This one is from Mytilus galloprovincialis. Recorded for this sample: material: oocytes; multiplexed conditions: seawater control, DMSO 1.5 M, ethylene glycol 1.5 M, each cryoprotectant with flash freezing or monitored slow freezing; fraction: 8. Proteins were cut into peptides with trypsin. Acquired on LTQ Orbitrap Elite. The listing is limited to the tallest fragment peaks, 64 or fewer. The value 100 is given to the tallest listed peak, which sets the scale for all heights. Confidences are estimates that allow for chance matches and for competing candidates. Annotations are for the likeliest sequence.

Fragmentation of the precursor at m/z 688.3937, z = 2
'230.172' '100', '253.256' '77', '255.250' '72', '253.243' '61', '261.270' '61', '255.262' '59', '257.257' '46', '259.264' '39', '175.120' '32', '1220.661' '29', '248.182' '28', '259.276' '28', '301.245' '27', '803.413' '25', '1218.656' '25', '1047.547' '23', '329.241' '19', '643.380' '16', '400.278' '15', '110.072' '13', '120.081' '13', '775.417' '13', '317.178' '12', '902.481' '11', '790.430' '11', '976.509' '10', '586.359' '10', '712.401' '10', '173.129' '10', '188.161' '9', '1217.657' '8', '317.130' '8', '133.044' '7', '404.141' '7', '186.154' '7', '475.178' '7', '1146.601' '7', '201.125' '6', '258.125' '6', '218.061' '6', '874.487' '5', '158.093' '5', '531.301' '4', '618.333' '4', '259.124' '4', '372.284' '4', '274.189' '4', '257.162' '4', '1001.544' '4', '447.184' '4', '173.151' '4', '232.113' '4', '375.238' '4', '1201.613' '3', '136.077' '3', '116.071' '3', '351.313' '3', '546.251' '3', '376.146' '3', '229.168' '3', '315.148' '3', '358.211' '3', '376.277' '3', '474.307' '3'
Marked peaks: 175.120 y(1); 274.189 y(2); 375.238 y(3); 474.307 y(4); 790.430 y(7); 976.509 y(8); 1047.547 y(9); 329.241 b(1); 400.278 b(2); 586.359 b(3); 643.380 b(4); 803.413 b(5); 902.481 b(6); 1001.544 b(7); 158.093 y(1)-NH3; 257.162 y(2)-NH3; 358.211 y(3)-NH3; 301.245 a(1); 372.284 a(2); 775.417 a(5); 874.487 a(6); 315.148 int. AWG; 317.130 int. GC(cam)V; 404.141 int. WGC(cam); 475.178 int. AWGC(cam); 133.044 imm C(cam); 230.172 whole tag
Suggested sequence: (tmt)-VAWGC(cam)VVTVR
How sure: 0.99
Formula: C59[13C]4H103N16[15N]O15S
Calculated mass: 1374.7645 Da
Error: +6.1 ppm
Taxon: Mytilus galloprovincialis
Neutral mass: 1374.773 Da